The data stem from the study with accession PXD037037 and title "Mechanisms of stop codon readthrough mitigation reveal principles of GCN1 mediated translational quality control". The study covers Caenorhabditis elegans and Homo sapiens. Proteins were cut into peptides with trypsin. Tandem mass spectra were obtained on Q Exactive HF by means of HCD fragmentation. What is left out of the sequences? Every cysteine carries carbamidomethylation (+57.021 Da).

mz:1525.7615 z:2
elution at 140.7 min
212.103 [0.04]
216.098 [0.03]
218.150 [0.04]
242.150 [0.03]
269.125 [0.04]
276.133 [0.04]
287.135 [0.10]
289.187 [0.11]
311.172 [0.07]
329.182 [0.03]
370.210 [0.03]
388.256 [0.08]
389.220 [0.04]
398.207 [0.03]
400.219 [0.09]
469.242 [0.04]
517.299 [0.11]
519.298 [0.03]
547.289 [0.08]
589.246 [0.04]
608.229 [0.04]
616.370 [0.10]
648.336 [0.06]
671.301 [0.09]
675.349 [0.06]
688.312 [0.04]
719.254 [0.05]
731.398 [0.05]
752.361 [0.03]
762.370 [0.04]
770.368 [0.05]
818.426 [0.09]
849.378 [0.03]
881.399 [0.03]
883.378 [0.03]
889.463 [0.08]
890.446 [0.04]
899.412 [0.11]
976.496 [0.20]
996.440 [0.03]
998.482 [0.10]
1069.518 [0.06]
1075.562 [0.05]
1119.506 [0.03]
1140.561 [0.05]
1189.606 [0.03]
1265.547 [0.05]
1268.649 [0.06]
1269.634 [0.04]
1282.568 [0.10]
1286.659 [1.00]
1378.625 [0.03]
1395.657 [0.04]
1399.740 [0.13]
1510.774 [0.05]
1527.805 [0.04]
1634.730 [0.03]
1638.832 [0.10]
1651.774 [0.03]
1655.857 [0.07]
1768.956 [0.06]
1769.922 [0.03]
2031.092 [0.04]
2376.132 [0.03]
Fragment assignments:
212.103 int PN
216.098 int SQ
218.150 y2
242.150 int QL
269.125 b3-H2O
276.133 int FQ
287.135 b3
289.187 y3
311.172 int PNV
329.182 int SQL
370.210 int IQQ
388.256 y4
389.220 int QLF
400.219 b4
469.242 int PNVSA
517.299 y5
547.289 b5
616.370 y6
675.349 b6
731.398 y7
818.426 y8
889.463 y9
890.446 b8
976.496 y10
1075.562 y11
1119.506 b10
1189.606 y12
1265.547 b11-NH3
1268.649 y13-H2O
1269.634 y13-NH3
1282.568 b11
1286.659 y13
1378.625 b12-NH3
1395.657 b12
1399.740 y14
1510.774 y15-NH3
1527.805 y15
1638.832 y16-NH3
1651.774 b14
1655.857 y16
1768.956 y17
Plausible peptides: {"ASQLFQSQDNYIQQIPNVSASDVEVAAK": "99%"}
Molecular formula: C132H208N36O47; Theoretical neutral mass: 3049.4993 Da; Mass error: +3.0 ppm; Matched intensity: 77%; Bonds covered: 22 of 27; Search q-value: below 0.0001; From protein: Peptidase M16 N-terminal domain-containing protein (ucr-2.2, Q22370); Species: Caenorhabditis elegans; Observed mass: 3049.508 Da